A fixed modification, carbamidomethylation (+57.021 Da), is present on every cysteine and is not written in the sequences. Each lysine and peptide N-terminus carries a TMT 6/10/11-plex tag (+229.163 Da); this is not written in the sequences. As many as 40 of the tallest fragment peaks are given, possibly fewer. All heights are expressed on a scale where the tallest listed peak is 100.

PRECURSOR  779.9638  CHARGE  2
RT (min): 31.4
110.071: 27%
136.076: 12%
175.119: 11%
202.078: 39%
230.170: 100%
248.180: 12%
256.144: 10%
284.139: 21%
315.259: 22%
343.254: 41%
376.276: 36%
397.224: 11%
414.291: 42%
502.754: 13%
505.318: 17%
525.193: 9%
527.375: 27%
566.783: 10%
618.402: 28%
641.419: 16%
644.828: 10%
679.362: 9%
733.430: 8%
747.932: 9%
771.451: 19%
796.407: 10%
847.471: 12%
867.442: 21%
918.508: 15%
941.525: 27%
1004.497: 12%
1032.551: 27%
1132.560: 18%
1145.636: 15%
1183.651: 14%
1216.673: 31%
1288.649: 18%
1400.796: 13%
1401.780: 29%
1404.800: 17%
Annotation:
mz,ion
376.276,y1+
505.318,y2+
618.402,y3+
733.430,y4+
847.471,y5+
918.508,y6+
1032.551,y7+
1145.636,y8+
1216.673,y9+
343.254,b1+
414.291,b2+
527.375,b3+
641.419,b4+
941.525,b7+
1183.651,b9+
315.259,a1+
771.451,prec-NH3++
230.170,tag ion
Peptide call: IAINANDIEK, high, 99%
Modifications: only the fixed ones; Molecular formula: C63[13C]8H121N15[15N]2O21; Theoretical neutral mass: 1557.9132 Da; Precursor mass error: -0.1 ppm; Share of listed intensity explained: 59%; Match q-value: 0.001

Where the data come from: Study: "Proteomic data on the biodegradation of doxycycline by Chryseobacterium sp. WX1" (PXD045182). The sample was sourced from Chryseobacterium sp. P567. Conditions of this sample: strain: WX1; material: cells; time: 24 h; medium: doxycycline degradation medium. Proteins were cut into peptides with trypsin. Tandem mass spectra were obtained on Orbitrap Exploris 480 by means of HCD fragmentation.